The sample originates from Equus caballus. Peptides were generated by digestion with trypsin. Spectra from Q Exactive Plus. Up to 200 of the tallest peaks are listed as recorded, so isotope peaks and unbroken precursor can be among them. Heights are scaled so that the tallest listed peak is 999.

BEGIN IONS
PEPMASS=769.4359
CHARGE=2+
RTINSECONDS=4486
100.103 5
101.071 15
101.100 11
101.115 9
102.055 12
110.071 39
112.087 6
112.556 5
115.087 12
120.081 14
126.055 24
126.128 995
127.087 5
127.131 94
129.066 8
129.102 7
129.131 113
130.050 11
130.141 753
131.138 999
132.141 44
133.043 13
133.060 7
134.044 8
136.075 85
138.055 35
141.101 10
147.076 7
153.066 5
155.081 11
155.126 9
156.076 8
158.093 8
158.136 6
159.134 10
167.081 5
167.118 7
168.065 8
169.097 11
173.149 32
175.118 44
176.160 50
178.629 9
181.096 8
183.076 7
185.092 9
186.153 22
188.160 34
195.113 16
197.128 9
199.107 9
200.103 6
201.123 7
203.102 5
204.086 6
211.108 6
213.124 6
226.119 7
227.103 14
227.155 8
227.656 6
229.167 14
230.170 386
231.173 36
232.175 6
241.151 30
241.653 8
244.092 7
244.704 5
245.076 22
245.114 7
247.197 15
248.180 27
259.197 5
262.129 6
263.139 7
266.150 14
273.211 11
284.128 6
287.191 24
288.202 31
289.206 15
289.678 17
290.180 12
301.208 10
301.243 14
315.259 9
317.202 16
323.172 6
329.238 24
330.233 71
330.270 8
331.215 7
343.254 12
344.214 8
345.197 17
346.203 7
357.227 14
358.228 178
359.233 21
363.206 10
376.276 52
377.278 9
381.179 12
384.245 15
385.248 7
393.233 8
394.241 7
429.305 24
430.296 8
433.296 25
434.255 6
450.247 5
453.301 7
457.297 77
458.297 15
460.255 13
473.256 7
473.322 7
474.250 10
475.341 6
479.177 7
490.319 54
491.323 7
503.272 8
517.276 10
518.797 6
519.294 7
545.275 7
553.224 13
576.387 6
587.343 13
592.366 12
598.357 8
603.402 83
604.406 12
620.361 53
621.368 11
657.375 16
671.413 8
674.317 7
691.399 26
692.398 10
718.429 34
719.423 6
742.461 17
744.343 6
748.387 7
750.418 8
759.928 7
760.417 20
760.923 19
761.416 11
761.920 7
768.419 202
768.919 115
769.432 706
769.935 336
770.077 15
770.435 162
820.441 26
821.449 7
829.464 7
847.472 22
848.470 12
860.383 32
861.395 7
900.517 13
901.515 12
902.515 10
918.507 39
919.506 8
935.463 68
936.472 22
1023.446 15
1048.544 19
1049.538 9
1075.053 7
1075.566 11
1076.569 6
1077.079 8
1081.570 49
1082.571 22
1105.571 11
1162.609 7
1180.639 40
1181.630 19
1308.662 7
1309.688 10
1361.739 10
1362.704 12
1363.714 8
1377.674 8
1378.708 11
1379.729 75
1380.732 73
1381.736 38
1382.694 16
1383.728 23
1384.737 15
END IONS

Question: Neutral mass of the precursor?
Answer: 1536.857 Da, obtained as 2 × (m/z − 1.00728).

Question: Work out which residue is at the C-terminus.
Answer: It is lysine (K).

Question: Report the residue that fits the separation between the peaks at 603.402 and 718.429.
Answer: The observed gap, 115.027, agrees with the residue mass of aspartate (D), 115.027.

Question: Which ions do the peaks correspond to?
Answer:
| m/z | ion |
|---|---|
| 101.07 | imm. Q |
| 102.06 | imm. E |
| 126.13 | tag reporter |
| 127.13 | tag reporter |
| 129.13 | tag reporter |
| 130.14 | tag reporter |
| 131.14 | tag reporter |
| 132.14 | tag reporter+i |
| 136.08 | imm. Y |
| 230.17 | whole tag |
| 231.17 | whole tag+i |
| 232.18 | whole tag+2i |
| 330.23 | a1 |
| 358.23 | b1 |
| 359.23 | b1+i |
| 376.28 | y1 |
| 377.28 | y1+i |
| 429.31 | a2 |
| 433.30 | y2 |
| 457.30 | b2 |
| 458.30 | b2+i |
| 479.18 | internal-YAED |
| 490.32 | y3 |
| 491.32 | y3+i |
| 592.37 | a3 |
| 603.40 | y4 |
| 604.41 | y4+i |
| 620.36 | b3 |
| 621.37 | b3+i |
| 691.40 | b4 |
| 692.40 | b4+i |
| 718.43 | y5 |
| 769.43 | prec(2+) |
| 769.94 | prec(2+)+i |
| 770.44 | prec(2+)+2i |
| 820.44 | b5 |
| 821.45 | b5+i |
| 829.46 | y6-H2O |
| 847.47 | y6 |
| 848.47 | y6+i |
| 918.51 | y7 |
| 919.51 | y7+i |
| 935.46 | b6 |
| 936.47 | b6+i |
| 1048.54 | b7 |
| 1081.57 | y8 |
| 1082.57 | y8+i |
| 1105.57 | b8 |
| 1180.64 | y9 |

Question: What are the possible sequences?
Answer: [+229.1629]-QVYAEDLGGK[+229.1629] (prob. 99%)

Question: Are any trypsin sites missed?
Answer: None were missed.

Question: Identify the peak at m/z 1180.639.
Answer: The peak at m/z 1180.639 is the ion y9, which here means the last 9 residues (VYAEDLGGK), charge 1+.